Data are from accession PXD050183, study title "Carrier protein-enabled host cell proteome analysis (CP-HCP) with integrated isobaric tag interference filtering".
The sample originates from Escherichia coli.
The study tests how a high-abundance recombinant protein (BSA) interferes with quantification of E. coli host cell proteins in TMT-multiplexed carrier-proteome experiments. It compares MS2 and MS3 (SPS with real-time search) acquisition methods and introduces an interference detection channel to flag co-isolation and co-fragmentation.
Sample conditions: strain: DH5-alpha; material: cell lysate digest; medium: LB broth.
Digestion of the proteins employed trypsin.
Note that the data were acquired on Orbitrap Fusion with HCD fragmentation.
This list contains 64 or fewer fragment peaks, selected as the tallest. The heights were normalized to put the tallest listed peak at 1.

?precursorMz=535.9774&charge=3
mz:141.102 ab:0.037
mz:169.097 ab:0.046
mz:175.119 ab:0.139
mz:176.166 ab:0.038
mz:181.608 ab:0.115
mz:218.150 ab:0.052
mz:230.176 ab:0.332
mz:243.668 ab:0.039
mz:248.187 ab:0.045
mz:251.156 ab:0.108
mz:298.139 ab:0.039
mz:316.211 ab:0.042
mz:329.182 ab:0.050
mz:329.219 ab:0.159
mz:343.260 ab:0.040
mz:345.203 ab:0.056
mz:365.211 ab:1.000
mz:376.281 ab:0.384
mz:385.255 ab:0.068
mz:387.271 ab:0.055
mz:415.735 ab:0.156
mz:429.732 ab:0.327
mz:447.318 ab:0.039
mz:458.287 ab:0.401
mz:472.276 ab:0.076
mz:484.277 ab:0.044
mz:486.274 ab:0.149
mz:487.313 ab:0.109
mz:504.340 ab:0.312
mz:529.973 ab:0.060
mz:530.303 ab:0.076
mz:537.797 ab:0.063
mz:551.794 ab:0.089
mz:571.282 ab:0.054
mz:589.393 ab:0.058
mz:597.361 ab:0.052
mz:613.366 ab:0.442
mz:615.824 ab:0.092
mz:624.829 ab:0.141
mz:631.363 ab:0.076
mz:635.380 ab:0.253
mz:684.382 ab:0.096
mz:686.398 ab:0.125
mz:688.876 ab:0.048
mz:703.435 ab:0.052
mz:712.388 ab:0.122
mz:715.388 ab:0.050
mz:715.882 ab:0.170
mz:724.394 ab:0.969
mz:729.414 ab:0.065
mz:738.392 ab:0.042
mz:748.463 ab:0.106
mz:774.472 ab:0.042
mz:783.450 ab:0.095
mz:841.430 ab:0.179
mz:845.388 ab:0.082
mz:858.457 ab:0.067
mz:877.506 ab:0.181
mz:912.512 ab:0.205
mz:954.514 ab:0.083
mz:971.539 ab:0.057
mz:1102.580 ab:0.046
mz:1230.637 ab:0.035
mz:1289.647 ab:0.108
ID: [TMT6plex]-DRIDELMQK[TMT6plex]
Confidence: very strong, 99%
PTMs: a TMT 6/10/11-plex tag on the N-terminus and a TMT 6/10/11-plex tag on K9
Formula: C63[13C]8H122N16[15N]2O21S
Theoretical neutral mass: 1604.8962 Da
Mass error: +8.8 ppm
Intensity explained: 46%
Cleavages seen: 7 of 8
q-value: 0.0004
Organism: Escherichia coli
Peptide ends: one end was not made by the enzyme
Stretches of unproven order: I3-D4
Fragment annotation:
mz:141.102 ab:0.037 ?
mz:169.097 ab:0.046 ?
mz:175.119 ab:0.139 ?
mz:176.166 ab:0.038 ?
mz:181.608 ab:0.115 ?
mz:218.150 ab:0.052 ?
mz:230.176 ab:0.332 ?
mz:243.668 ab:0.039 ?
mz:248.187 ab:0.045 ?
mz:251.156 ab:0.108 b2^2+
mz:298.139 ab:0.039 ?
mz:316.211 ab:0.042 ?
mz:329.182 ab:0.050 ?
mz:329.219 ab:0.159 ?
mz:343.260 ab:0.040 ?
mz:345.203 ab:0.056 b1
mz:365.211 ab:1.000 b4^2+
mz:376.281 ab:0.384 y1
mz:385.255 ab:0.068 ?
mz:387.271 ab:0.055 ?
mz:415.735 ab:0.156 ?
mz:429.732 ab:0.327 b5^2+
mz:447.318 ab:0.039 ?
mz:458.287 ab:0.401 ?
mz:472.276 ab:0.076 ?
mz:484.277 ab:0.044 b2-NH3
mz:486.274 ab:0.149 b6^2+
mz:487.313 ab:0.109 y2-NH3
mz:504.340 ab:0.312 y2
mz:529.973 ab:0.060 parent-H2O^3+
mz:530.303 ab:0.076 parent-NH3^3+
mz:537.797 ab:0.063 ?
mz:551.794 ab:0.089 b7^2+
mz:571.282 ab:0.054 ?
mz:589.393 ab:0.058 ?
mz:597.361 ab:0.052 b3-NH3
mz:613.366 ab:0.442 ?
mz:615.824 ab:0.092 b8^2+
mz:624.829 ab:0.141 ?
mz:631.363 ab:0.076 y8^2+
mz:635.380 ab:0.253 y3
mz:684.382 ab:0.096 ?
mz:686.398 ab:0.125 ?
mz:688.876 ab:0.048 ?
mz:703.435 ab:0.052 ?
mz:712.388 ab:0.122 b4-NH3
mz:715.388 ab:0.050 ?
mz:715.882 ab:0.170 ?
mz:724.394 ab:0.969 ?
mz:729.414 ab:0.065 b4
mz:738.392 ab:0.042 ?
mz:748.463 ab:0.106 y4
mz:774.472 ab:0.042 ?
mz:783.450 ab:0.095 ?
mz:841.430 ab:0.179 b5-NH3
mz:845.388 ab:0.082 ?
mz:858.457 ab:0.067 b5
mz:877.506 ab:0.181 y5
mz:912.512 ab:0.205 ?
mz:954.514 ab:0.083 b6-NH3
mz:971.539 ab:0.057 b6
mz:1102.580 ab:0.046 b7
mz:1230.637 ab:0.035 b8
mz:1289.647 ab:0.108 ?